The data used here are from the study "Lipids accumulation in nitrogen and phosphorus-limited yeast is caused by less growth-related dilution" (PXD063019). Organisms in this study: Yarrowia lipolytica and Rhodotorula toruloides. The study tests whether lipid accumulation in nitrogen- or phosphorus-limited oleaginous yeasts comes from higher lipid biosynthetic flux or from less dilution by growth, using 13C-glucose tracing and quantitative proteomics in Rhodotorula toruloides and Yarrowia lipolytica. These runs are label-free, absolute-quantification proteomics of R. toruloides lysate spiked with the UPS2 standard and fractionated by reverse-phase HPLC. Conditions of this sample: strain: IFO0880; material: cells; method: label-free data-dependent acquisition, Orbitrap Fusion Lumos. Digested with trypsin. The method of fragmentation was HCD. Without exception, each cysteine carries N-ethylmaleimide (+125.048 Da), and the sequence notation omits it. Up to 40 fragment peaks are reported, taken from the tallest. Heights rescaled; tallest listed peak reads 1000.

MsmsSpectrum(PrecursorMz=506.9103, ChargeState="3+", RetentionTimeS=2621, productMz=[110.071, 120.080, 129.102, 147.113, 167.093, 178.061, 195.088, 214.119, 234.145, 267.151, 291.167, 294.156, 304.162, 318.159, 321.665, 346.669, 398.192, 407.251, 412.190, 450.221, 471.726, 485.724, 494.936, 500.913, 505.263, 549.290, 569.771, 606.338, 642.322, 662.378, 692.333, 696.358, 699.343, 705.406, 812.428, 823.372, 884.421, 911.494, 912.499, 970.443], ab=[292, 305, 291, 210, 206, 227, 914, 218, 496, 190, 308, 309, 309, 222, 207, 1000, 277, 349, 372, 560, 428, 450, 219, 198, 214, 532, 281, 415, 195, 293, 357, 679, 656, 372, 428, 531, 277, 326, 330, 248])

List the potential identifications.
1. RIHCGMFVSESK: almost certain, 99%

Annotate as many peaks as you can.
b5(2+)	346.669
y6	696.358
y4	450.221
y5	549.290
b6	823.372
y2	234.145
b7(2+)	485.724
b6(2+)	412.190
b5	692.333
b3	407.251
imm F	120.080
imm H	110.071
y1-H2O	129.102
b9-H2O(2+)	569.771
y8	884.421
b7	970.443
b4(2+)	318.159
y1	147.113
parent-H2O(3+)	500.913
Another precursor seems to contribute: GHVNVVVIGHVDSGK [z=3] - b2 195.088, y3 291.167, b3 294.156, y5 505.263, b6 606.338, y6 642.322, y7 699.343, b7 705.406, y8 812.428, y9 911.494